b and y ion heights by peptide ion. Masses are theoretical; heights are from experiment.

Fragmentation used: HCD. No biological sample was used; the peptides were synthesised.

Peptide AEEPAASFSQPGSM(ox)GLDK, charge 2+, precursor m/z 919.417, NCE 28
147.113|23 "y1", 201.087|211 "b2", 262.140|46 "y2", 330.130|99 "b3", 427.182|20 "b4"
432.245|59 "y4", 498.219|91 "b5", 569.257|189 "b6", 579.281|54 "y5", 656.289|101 "b7"
666.313|15 "y6", 754.856|999 "y15²⁺", 803.357|82 "b8", 819.377|96 "y16²⁺", 820.387|999 "y8"
890.389|43 "b9", 948.445|79 "y9", 1018.448|132 "b10", 1035.478|297 "y10", 1182.546|217 "y11"
1269.578|341 "y12", 1340.615|117 "y13", 1411.652|36 "y14", 1508.705|88 "y15"

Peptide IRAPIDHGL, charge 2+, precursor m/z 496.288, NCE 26
132.102|23 "y1", 189.123|98 "y2", 270.192|53 "b2", 326.177|247 "y6²⁺", 326.182|247 "y3"
333.700|18 "b6²⁺", 341.230|31 "b3", 402.230|998 "b7²⁺", 430.741|999 "b8²⁺", 438.282|6 "b4"
439.746|502 "y8²⁺", 441.209|93 "y4", 551.366|125 "b5", 554.293|6 "y5", 651.346|41 "y6"
666.393|719 "b6", 722.383|86 "y7", 803.452|94 "b7", 878.484|13 "y8"

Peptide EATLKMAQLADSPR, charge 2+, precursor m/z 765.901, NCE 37
175.119|126 "y1", 201.087|182 "b2", 272.172|96 "y2", 302.135|324 "b3", 359.204|568 "y3"
474.231|54 "y4", 545.268|126 "y5", 558.795|92 "y10²⁺", 615.337|24 "y11²⁺", 658.352|161 "y6"
674.354|68 "b6", 745.391|26 "b7", 786.410|215 "y7", 857.448|621 "y8", 988.488|999 "y9"
1116.583|417 "y10", 1229.667|101 "y11"

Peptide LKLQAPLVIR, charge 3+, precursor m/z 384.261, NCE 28
144.605|1 "y2²⁺", 175.119|191 "y1", 194.139|23 "y3²⁺", 242.186|57 "b2", 250.681|2 "y4²⁺"
277.687|37 "b5²⁺", 288.203|302 "y2", 299.208|553 "y5²⁺", 326.213|64 "b6²⁺", 334.726|13 "y6²⁺"
355.270|18 "b3", 382.755|2 "b7²⁺", 387.271|999 "y3", 483.329|56 "b4", 500.355|571 "y4"
519.345|77 "y9²⁺", 554.366|165 "b5", 597.408|605 "y5", 651.419|33 "b6", 668.445|61 "y6"
764.503|40 "b7", 796.504|23 "y7", 863.571|2 "b8", 909.588|9 "y8"

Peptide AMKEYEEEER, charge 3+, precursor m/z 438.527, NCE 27
175.119|230 "y1", 203.085|109 "b2", 281.627|16 "y4²⁺", 304.162|430 "y2", 312.147|14 "b5²⁺"
331.180|25 "b3", 346.148|13 "y5²⁺", 376.668|39 "b6²⁺", 427.680|13 "y6²⁺", 433.204|581 "y3"
441.189|14 "b7²⁺", 460.222|103 "b4", 556.249|999 "y8²⁺", 562.247|894 "y4", 621.769|510 "y9²⁺"
623.286|217 "b5", 691.289|194 "y5", 752.328|127 "b6", 854.353|232 "y6", 881.371|20 "b7"
983.395|341 "y7"

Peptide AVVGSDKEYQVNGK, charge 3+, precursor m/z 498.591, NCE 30
147.113|167 "y1", 171.113|378 "b2", 204.134|110 "y2", 318.177|129 "y3", 417.246|82 "y4"
483.256|81 "y8²⁺", 545.304|62 "y5", 584.286|122 "y10²⁺", 612.796|634 "y11²⁺", 662.331|999 "y12²⁺"
674.331|57 "b13²⁺", 708.367|89 "y6", 837.410|85 "y7"

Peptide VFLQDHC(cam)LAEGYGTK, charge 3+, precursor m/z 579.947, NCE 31
147.113|95 "y1", 247.144|353 "b2", 248.160|62 "y2", 305.182|176 "y3", 360.228|17 "b3"
370.690|6 "b6²⁺", 450.705|10 "b7²⁺", 468.245|54 "y4", 507.247|14 "b8²⁺", 525.267|219 "y5"
568.264|186 "y10²⁺", 625.777|147 "y11²⁺", 654.309|158 "y6", 689.806|149 "y12²⁺", 725.346|224 "y7"
740.373|12 "b6", 746.348|999 "y13²⁺", 819.883|500 "y14²⁺", 838.430|148 "y8", 900.403|17 "b7"
998.461|167 "y9", 1013.487|6 "b8", 1084.524|3 "b9", 1135.520|66 "y10", 1250.547|85 "y11"
1378.606|13 "y12"

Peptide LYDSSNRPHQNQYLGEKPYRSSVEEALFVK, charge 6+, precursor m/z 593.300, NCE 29
147.113|497 "y1", 197.128|78 "y3²⁺", 246.181|279 "y2", 277.155|213 "b2", 392.182|58 "b3"
393.250|240 "y3", 479.214|38 "b4", 480.892|53 "b12³⁺", 506.334|160 "y4", 508.940|191 "y13³⁺"
535.754|73 "b9²⁺", 551.638|80 "y14³⁺", 577.371|157 "y5", 613.660|123 "y16³⁺", 651.354|158 "y17³⁺"
705.709|155 "y18³⁺", 714.380|82 "y12²⁺", 720.834|234 "b12²⁺", 748.395|213 "y19³⁺", 762.906|999 "y13²⁺"
786.409|121 "y20³⁺", 802.366|121 "b13²⁺", 816.400|166 "b20³⁺", 826.954|73 "y14²⁺", 829.096|68 "y21³⁺"
835.456|79 "y7", 887.419|105 "b15²⁺", 919.986|231 "y16²⁺", 976.528|73 "y17²⁺", 1017.151|97 "b26³⁺"

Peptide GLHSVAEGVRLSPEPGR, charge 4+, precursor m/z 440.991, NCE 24
165.100|189 "y3²⁺", 171.113|29 "b2", 175.119|87 "y1", 232.140|72 "y2", 278.148|60 "y5²⁺"
308.172|41 "b3", 329.193|999 "y3", 347.680|37 "b7²⁺", 395.204|50 "b4", 402.891|129 "b12³⁺"
435.242|23 "b13³⁺", 478.256|59 "b14³⁺", 494.272|53 "b5", 503.775|43 "b10²⁺", 534.301|387 "y10²⁺"
555.289|74 "y5", 560.317|171 "b11²⁺", 565.309|99 "b6", 598.823|170 "y11²⁺", 603.833|922 "b12²⁺"
634.341|31 "y12²⁺", 694.352|26 "b7", 716.881|98 "b14²⁺"

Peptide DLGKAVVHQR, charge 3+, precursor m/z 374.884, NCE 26
175.119|92 "y1", 220.622|194 "y3²⁺", 229.118|116 "b2", 270.156|74 "y4²⁺", 303.178|212 "y2"
319.690|27 "y5²⁺", 355.209|237 "y6²⁺", 410.737|10 "b8²⁺", 414.235|10 "b4", 419.256|120 "y7²⁺"
440.236|514 "y3", 447.767|999 "y8²⁺", 485.272|37 "b5", 504.309|31 "y9²⁺", 539.305|419 "y4"
584.340|116 "b6", 638.373|289 "y5", 683.409|36 "b7", 709.410|532 "y6"

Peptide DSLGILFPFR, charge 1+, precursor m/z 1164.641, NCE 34
175.119|224 "y1", 203.066|7 "b2", 316.150|26 "b3", 322.187|12 "y2", 373.172|340 "b4"
419.240|256 "y3", 486.256|291 "b5", 566.309|107 "y4", 599.340|165 "b6", 679.393|54 "y5"
746.408|60 "b7", 792.477|18 "y6", 849.498|37 "y7", 962.582|36 "y8", 1049.614|999 "y9"